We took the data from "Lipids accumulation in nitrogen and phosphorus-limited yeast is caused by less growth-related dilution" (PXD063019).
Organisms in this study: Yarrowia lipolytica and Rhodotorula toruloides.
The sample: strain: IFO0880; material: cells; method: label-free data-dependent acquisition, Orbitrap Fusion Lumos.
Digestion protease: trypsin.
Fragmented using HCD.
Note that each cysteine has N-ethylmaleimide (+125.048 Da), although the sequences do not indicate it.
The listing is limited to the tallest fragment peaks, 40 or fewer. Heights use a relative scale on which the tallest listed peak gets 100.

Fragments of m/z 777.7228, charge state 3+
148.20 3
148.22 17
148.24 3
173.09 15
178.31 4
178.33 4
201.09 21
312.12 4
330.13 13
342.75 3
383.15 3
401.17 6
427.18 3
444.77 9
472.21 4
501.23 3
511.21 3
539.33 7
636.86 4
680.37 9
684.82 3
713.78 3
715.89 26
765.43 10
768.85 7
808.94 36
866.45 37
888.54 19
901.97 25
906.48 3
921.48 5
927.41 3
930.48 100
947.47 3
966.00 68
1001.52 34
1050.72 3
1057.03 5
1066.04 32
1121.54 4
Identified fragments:
mz,ion
888.54,y7
444.77,y7(2+)
636.86,y11(2+)
680.37,y12(2+)
715.89,y13(2+)
765.43,y14(2+)
808.94,y15(2+)
866.45,y16(2+)
901.97,y17(2+)
930.48,y18(2+)
966.00,y19(2+)
1001.52,y20(2+)
1066.04,y21(2+)
201.09,b2
330.13,b3
401.17,b4
472.21,b5
921.48,y18-18(2+)
1057.03,y21-18(2+)
312.12,b3-18
383.15,b4-18
511.21,b6-18
173.09,a2
Leading candidate: AEEAAGADSVASTPADYPALLRR
Confidence in the match: secure
PTMs: none
Chemical formula: C99H159N29O36
Theoretical neutral mass: 2330.1503 Da
Share of listed intensity explained: 87%
Protein match: RNA helicase (FGENESH: predicted gene_15.40, A0A0K3CPJ3)
Residues: 74-96
Neutral mass: 2330.147 Da
Order not shown by the fragments: A1-E2, T13-D16, Y17-R23